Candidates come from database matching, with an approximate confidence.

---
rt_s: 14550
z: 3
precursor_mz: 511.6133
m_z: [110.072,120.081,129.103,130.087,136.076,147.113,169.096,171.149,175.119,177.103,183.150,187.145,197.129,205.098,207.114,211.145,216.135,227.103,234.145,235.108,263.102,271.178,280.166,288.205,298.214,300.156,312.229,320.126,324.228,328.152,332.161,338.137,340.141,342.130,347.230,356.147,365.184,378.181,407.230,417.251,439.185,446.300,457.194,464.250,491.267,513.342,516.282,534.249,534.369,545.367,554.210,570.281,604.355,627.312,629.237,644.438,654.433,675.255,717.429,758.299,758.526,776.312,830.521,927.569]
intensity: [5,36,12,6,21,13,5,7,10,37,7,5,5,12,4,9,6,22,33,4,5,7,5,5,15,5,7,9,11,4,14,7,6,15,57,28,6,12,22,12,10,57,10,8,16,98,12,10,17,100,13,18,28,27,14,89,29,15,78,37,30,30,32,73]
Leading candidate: GFDPEETLVVVISK (0.99)
Modified residues: none
Precursor error: +3.1 ppm
Ions assigned:
120.08  imm. F
129.10  y1-H2O
130.09  y1-NH3
147.11  y1
177.10  a2
205.10  b2
216.14  y2-H2O
234.15  y2
298.21  VVV internal
312.23  LVV internal
320.13  b3
338.14  PEE-H2O internal
342.13  DPE internal
347.23  y3
356.15  PEE internal
446.30  y4
457.19  PEET internal
545.37  y5
570.28  PEETL internal
644.44  y6
758.30  b7-H2O
776.31  b7

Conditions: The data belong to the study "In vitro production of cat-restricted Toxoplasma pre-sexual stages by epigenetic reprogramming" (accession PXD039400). Species listed for the study: Homo sapiens and Toxoplasma gondii RH. Sample details: strain: RH AP2XII-1 mAID / AP2XI-2 mAID; material: infected human foreskin fibroblast cells; genotype: AP2XII-1 and AP2XI-2 conditional double knockdown (auxin-inducible degron); treatment: indole-3-acetic acid (AP2 depletion); time: 48 h; medium: DMEM with 10% fetal bovine serum. The proteins were cleaved with trypsin. The data come from Q Exactive HF.